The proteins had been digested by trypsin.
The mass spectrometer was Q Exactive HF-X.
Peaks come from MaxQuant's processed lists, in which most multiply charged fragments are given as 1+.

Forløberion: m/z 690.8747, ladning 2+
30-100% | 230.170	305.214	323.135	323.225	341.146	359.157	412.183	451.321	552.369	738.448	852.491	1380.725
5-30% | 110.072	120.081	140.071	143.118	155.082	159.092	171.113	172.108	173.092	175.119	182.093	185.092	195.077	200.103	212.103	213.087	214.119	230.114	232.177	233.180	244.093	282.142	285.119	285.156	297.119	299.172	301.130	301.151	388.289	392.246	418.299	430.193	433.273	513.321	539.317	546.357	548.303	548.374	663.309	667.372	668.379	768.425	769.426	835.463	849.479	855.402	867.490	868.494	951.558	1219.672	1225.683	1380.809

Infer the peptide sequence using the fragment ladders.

The precursor appears at m/z 690.8747 with charge 2+; its neutral mass is 1379.735 Da.

We read the y series from the C-terminus, starting from water plus a proton (19.018):
y1 451.321: +432.303 = K(+304.21)
y2 552.369: +101.048 = T
y3 738.448: +186.079 = W
y4 852.491: +114.043 = N
y5 951.558: +99.067 = V
From the final y ion to the whole peptide (MH+): 429.18 = an open gap

In the b series, reading runs from the N-terminus and begins at a proton (1.007):
b? 359.157: +358.150 = an open gap
b? 430.193: +71.036 = A

So far the sequence reads <gap 358.150>AVNWTK[TMTpro], with masses in place of the unread parts.

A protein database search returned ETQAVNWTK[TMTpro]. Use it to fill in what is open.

358.150 Da is ETQ, whose residues add up to 358.149.
Total: 1379.737 Da calculated, 1379.735 Da from the precursor.

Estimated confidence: 99%
Assigned peaks: int. AV-CO 143.118, imm(W) 159.092, int. AV 171.113, int. QA-CO 172.108, int. QA 200.103, int. TQ-H2O 212.103, b2-H2O 213.087, int. VN 214.119, int. TQ 230.114, int. AVN 285.156, int. QAV 299.172, int. NW 301.130, int. TQA 301.151, cleaved tag 305.214, b3-H2O 341.146, b3 359.157, b4-H2O 412.183, b4 430.193, y1 451.321, y2 552.369, y3 738.448, y4-NH3 835.463, y4 852.491, y5 951.558